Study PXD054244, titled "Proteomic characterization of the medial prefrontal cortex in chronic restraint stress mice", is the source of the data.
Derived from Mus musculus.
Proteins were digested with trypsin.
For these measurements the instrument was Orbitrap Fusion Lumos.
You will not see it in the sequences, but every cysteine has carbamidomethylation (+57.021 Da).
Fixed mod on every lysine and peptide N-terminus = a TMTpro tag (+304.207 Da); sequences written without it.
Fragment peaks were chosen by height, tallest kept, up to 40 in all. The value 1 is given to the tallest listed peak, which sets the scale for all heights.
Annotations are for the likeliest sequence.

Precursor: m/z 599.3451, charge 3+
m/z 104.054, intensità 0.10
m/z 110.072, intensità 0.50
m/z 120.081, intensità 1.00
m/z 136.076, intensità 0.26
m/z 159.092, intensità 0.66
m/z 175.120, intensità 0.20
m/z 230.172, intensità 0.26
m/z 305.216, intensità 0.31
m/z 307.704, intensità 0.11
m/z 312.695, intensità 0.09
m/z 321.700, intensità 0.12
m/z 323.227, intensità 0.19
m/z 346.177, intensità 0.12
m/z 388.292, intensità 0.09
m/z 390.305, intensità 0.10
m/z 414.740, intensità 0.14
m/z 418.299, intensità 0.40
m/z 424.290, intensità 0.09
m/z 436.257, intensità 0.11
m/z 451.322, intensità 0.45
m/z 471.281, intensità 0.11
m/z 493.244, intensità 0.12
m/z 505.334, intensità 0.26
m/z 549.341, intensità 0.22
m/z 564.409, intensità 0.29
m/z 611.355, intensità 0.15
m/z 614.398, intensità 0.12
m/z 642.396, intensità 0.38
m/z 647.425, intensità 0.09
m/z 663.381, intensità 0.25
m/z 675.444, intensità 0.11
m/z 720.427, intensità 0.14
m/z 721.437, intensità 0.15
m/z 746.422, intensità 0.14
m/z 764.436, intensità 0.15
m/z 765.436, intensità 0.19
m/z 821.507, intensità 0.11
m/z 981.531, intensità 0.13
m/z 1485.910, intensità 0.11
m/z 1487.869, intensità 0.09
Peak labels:
  104.054 imm M
  110.072 imm H
  159.092 imm W
  305.216 cleaved tag
  312.695 b3-H2O^2
  321.700 b3^2
  390.305 a1
  414.740 b4^2
  418.299 b1
  451.322 y1
  471.281 b5^2
  505.334 b2
  611.355 y2
  614.398 a3
  642.396 b3
Candidate peptides:
* LSHWLMLCK [confident, 99%]
PTMs: only the fixed ones | Monoisotopic mass: 1795.0134 Da | Cleavages seen: 7 of 8 | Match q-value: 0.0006 | Taxon: Mus musculus | Order taken from the database: M6-L7